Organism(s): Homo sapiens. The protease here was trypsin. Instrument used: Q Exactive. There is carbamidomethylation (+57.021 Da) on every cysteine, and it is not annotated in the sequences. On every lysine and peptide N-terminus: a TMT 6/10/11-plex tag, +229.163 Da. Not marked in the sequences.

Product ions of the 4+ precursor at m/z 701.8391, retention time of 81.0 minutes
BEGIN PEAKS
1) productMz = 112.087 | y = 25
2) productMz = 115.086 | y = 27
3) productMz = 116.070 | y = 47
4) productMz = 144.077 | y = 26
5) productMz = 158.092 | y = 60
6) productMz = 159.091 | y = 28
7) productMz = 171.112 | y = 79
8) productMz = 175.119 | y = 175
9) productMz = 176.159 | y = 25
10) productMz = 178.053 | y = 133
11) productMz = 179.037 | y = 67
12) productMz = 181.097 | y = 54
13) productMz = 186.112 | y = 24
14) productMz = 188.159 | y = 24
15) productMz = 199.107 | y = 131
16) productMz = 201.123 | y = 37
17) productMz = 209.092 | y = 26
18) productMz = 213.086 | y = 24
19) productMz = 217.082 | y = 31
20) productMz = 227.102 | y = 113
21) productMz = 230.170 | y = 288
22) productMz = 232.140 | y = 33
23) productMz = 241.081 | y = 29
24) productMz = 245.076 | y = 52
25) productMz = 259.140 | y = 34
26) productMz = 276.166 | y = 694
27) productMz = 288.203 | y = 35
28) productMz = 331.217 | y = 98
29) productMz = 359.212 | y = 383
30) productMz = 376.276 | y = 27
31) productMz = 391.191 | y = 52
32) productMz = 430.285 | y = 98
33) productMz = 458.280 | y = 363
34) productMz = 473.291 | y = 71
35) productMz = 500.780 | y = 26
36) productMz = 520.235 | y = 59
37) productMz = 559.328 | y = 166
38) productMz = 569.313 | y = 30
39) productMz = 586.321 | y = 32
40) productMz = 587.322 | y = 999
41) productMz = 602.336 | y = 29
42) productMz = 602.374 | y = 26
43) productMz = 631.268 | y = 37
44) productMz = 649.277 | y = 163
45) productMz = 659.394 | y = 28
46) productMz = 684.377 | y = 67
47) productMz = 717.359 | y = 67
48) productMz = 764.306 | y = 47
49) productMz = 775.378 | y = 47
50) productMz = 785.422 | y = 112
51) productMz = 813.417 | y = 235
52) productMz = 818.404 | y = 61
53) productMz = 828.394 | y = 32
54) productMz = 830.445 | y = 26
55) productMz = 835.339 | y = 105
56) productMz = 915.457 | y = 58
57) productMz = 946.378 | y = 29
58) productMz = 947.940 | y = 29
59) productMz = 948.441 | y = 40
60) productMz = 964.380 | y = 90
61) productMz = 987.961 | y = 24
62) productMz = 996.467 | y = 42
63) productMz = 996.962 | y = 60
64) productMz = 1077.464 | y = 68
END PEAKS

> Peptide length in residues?
The peptide has 20 residues.

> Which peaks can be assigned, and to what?
y(1)	175.119
y(2)	276.166
y(3)	391.191
y(4)	520.235
y(5)	649.277
y(6)	764.306
y(7)	835.339
y(8)	964.380
y(9)	1077.464
y(11)²⁺	775.378
y(14)²⁺	947.940
y(15)²⁺	996.467
b(1)	359.212
b(2)	458.280
b(3)	587.322
b(4)	684.377
b(5)	813.417
y(1)-NH3	158.092
y(2)-NH3	259.140
y(5)-H2O	631.268
y(8)-H2O	946.378
b(3)-H2O	569.313
a(1)	331.217
a(2)	430.285
a(3)	559.328
a(5)	785.422
internal-PT-CO	171.112
internal-PT-H2O	181.097
internal-PT	199.107
internal-EP-H2O	209.092
internal-DT	217.082
internal-EP	227.102
internal-ED	245.076
internal-DK	473.291
internal-EDK	602.336
internal-EDKD	717.359
internal-PTEDKD	915.457
imm R-NH3	112.087
cleaved tag	230.170
y(14)²⁺+i	948.441
y(15)²⁺+i	996.962

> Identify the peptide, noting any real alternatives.
EVEPEPTEDKDLEADEEDTR [99%]